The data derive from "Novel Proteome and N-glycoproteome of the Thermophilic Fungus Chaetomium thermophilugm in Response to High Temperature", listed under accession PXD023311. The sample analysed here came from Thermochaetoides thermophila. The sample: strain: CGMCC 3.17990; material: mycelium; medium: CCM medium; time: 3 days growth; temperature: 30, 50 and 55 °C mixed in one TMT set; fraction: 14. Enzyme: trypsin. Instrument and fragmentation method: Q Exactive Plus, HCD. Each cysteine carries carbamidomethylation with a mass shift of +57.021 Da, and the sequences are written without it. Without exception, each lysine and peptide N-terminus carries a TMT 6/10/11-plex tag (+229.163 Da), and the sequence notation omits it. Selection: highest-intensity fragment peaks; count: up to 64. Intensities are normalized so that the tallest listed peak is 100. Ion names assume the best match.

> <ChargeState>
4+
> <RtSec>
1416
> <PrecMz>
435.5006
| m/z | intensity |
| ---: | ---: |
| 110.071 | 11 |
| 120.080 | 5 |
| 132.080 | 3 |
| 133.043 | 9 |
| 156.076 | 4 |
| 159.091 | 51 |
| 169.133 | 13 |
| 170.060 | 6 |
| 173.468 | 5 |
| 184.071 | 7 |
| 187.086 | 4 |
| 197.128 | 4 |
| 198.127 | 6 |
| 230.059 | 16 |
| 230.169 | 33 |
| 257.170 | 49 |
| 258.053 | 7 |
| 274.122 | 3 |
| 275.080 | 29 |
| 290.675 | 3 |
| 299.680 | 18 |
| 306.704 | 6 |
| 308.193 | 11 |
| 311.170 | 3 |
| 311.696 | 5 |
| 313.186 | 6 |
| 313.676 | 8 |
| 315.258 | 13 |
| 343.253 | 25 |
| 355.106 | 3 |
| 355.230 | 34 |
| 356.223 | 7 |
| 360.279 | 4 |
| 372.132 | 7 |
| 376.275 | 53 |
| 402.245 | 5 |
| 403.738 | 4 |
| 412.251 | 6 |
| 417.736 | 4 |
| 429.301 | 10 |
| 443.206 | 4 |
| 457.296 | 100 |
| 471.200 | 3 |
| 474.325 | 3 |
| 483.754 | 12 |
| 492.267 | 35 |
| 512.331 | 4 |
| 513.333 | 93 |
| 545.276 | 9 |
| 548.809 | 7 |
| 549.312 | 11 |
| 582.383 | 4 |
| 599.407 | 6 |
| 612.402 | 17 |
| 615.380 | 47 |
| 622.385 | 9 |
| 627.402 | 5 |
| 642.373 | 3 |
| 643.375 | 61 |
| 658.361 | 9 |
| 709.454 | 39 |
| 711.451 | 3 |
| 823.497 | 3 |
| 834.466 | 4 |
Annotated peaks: 376.275 y1 +K; 513.333 y2 +H; 257.170 y2 2+; 612.402 y3 +V; 306.704 y3 2+; 709.454 y4 +P; 355.230 y4 2+; 823.497 y5 +N; 412.251 y5 2+; 492.267 y6 2+ +C; 548.809 y7 2+ +I; 343.253 b1 +I; 457.296 b2 +N; 643.375 b3 +W; 403.738 y5-NH3 2+; 483.754 y6-NH3 2+; 315.258 a1; 429.301 a2; 615.380 a3; 169.133 internal PV-CO; 197.128 internal PV; 274.122 internal IC; 275.080 internal CN; 311.170 internal NPV; 372.132 internal CNP; 471.200 internal CNPV; 110.071 immonium H; 133.043 immonium C(cam); 159.091 immonium W; 230.169 intact tag
Best candidate: INWICNPVHK 0.99
Chemical formula: C74[13C]8H129N19[15N]2O18S | Monoisotopic mass: 1737.9754 Da | Error: -1.2 ppm | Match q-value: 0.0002 | Source protein: Ribosomal protein L15 (CTHT_0002100, G0RZ88) | Position in protein: 148-157 | Species: Chaetomium thermophilum